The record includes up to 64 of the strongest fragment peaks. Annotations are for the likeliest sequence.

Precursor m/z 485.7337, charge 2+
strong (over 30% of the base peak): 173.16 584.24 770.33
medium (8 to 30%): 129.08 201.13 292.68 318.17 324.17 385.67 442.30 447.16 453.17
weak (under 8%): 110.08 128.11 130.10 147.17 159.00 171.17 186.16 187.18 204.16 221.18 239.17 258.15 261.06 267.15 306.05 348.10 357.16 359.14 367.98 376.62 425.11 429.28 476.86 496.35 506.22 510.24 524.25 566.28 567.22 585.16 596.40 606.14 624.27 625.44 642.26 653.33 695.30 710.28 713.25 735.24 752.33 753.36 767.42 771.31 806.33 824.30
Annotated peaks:
173.16 a2
770.33 y6
385.67 y6++
201.13 b2
453.17 b4
752.33 y6-H2O
110.08 imm. H
258.15 y2-H2O
695.30 b6
476.86 prec-H2O++
566.28 b5
824.30 y7-NH3
771.31 y6 isotope
Match: EAHDIETR
ID confidence: 0.35
Precursor neutral mass: 969.453 Da

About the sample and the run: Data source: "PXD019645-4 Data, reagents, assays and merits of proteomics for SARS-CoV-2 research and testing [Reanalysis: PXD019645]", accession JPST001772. Proteolysis: trypsin. Mass spectrometer used: Orbitrap Fusion Lumos. Expect fragment mass errors of up to 0.5 m/z.